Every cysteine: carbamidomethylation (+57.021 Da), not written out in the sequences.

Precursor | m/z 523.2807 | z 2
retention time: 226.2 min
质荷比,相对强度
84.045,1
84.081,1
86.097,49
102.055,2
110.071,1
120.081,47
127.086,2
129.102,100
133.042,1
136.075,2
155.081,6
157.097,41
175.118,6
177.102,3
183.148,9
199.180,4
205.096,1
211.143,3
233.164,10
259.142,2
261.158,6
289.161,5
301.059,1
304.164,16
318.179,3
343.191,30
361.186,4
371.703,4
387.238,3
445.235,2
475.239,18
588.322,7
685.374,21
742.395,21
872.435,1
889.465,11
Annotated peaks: [(175.118, "y1 +R"), (289.161, "y2 +N"), (475.239, "y3 +W"), (588.322, "y4 +I"), (685.374, "y5 +P"), (343.191, "y5(2+)"), (742.395, "y6 +G"), (371.703, "y6(2+)"), (889.465, "y7 +F"), (445.235, "y7(2+)"), (157.097, "b1 +(+43.01)-I"), (304.164, "b2 +F"), (361.186, "b3 +G"), (872.435, "y7-17"), (129.102, "a1"), (127.086, "int(GP-28)"), (155.081, "int(GP)"), (177.102, "int(FG-28)"), (183.148, "int(PI-28)"), (205.096, "int(FG)"), (211.143, "int(PI)"), (86.097, "imm. L/I"), (120.081, "imm. F")]
Interpretation: (+43.01)-IFGPIWNR [confident]
Molecular formula: C50H72N14O11
Calculated monoisotopic mass: 1044.5505 Da
Mass error: -3.5 ppm
Protein match: Glucose-6-phosphate 1-dehydrogenase (G6PD, P11413)
Location: 220-227
Protein's organism: Homo sapiens
Observed mass: 1044.547 Da
Order taken from the database: none

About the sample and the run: The sample is from Homo sapiens. The sample: material: glioblastoma cell line cells. These are HCD spectra.